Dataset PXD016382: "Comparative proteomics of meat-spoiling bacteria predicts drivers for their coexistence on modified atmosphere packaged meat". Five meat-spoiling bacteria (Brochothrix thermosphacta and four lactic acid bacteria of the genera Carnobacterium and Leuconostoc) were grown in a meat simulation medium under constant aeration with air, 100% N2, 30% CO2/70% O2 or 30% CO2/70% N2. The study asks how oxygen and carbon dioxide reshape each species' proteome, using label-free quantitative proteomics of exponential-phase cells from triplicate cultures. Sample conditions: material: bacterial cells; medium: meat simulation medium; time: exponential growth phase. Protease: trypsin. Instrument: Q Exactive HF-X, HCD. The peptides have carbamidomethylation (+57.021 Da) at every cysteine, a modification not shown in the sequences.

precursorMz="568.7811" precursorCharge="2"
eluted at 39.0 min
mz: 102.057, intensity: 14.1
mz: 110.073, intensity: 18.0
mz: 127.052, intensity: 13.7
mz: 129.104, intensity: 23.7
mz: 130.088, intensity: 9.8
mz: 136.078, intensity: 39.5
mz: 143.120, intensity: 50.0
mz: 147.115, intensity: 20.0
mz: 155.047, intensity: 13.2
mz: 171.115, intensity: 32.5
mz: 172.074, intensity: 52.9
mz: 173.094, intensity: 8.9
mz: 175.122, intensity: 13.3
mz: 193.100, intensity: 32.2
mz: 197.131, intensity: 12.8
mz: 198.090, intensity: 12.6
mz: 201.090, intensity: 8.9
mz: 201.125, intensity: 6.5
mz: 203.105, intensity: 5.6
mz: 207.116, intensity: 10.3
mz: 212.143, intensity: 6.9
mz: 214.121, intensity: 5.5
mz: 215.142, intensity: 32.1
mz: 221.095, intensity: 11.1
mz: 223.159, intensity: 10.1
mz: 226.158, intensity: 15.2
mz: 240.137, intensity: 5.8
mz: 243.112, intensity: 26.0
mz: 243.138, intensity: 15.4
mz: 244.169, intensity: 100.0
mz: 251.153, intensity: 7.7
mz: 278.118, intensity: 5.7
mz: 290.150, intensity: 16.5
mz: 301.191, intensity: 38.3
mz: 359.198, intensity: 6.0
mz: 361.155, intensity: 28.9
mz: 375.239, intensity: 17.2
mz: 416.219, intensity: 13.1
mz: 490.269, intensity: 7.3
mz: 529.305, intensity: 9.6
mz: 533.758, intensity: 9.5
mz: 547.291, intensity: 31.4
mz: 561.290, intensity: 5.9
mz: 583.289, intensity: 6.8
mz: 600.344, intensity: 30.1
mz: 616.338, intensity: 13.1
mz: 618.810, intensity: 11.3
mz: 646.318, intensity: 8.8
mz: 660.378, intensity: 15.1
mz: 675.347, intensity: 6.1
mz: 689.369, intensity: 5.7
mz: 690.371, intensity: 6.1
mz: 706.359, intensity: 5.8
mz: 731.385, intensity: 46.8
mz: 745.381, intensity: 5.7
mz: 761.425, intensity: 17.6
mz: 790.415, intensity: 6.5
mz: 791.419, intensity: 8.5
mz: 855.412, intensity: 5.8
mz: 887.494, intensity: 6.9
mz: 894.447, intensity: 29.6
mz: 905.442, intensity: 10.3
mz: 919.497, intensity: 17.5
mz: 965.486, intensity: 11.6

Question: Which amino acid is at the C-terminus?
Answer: Residue: lysine (K).

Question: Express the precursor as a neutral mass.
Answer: 1135.548 Da, the result of (m/z minus 1.00728) times 2.

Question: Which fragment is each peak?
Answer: y1 (147.115); y2 (244.169); y3 (301.191); y4 (416.219); y5 (529.305); y6 (600.344); y7 (731.385); y8 (894.447); y9 (965.486); b2 (172.074); b3 (243.112); y1-H2O (129.104); y1-NH3 (130.088); y2-H2O (226.158); b2-NH3 (155.047); imm(Y) (136.078)

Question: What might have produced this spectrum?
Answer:
1) GNAYMAIDGPK - very strong, 99%

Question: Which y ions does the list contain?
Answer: y1, y2, y3, y4, y5, y6, y7, y8 and y9.

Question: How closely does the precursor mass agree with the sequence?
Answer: Taking 568.7739 as the calculated m/z, the error equals +12.7 ppm.

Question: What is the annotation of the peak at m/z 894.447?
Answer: m/z 894.447 corresponds to y8, i.e. the last 8 residues (YMAIDGPK), charge 1+.